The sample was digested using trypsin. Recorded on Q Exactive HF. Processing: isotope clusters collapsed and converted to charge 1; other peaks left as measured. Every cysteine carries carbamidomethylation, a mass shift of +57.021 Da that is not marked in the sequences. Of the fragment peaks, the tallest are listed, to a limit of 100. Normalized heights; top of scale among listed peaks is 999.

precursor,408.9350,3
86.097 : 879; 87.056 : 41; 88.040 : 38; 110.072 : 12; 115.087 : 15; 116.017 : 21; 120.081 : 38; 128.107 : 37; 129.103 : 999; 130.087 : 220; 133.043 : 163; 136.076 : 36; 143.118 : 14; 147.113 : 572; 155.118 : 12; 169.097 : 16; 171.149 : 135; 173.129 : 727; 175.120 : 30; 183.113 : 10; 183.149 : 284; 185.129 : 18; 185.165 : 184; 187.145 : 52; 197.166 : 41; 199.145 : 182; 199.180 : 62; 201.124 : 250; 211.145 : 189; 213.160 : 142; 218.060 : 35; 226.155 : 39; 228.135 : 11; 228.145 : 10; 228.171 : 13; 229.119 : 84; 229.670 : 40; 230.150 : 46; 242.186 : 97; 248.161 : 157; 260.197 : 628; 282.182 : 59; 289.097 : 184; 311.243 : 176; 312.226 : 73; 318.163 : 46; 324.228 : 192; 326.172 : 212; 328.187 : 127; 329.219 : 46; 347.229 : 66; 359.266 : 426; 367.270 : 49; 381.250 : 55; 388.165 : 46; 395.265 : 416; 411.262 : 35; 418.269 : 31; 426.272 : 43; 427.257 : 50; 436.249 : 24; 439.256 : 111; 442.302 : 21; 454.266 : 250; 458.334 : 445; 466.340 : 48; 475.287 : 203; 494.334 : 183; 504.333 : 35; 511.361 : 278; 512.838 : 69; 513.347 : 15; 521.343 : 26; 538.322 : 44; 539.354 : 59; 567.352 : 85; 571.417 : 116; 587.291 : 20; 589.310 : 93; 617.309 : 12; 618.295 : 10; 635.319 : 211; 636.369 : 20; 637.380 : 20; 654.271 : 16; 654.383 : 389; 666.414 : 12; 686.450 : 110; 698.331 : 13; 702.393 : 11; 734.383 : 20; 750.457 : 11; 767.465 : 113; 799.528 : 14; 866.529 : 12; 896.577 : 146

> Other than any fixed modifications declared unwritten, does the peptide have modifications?
No modification to report.

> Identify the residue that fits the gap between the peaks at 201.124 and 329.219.
Peak-to-peak difference 128.095; matches lysine (K), residue mass 128.095.

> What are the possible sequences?
SLKPIDIVVLK
Estimated probability: 0.99

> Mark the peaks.
86.10 immonium L/I
88.04 immonium D
129.10 y1-H2O
130.09 y1-NH3
147.11 y1
171.15 int(VV-CO)
173.13 a2
183.11 b2-H2O
183.15 int(PI-CO)
185.17 int(IV-CO)
199.15 int(VV)
201.12 b2
211.15 int(PI)
213.16 int(IV)
226.16 int(KP)
229.12 int(ID)
229.67 y4++
242.19 y2-H2O
260.20 y2
312.23 int(IVV)
326.17 int(PID)
328.19 int(DIV)
329.22 b3
359.27 y3
426.27 b4
427.26 int(DIVV)
439.26 int(PIDI)
454.27 int(KPID)
458.33 y4
504.33 y9-NH3++
511.36 a5
512.84 y9++
521.34 b5-H2O
538.32 int(PIDIV)
539.35 b5
571.42 y5
636.37 b6-H2O
654.38 b6
686.45 y6
767.47 b7
799.53 y7
866.53 b8
896.58 y8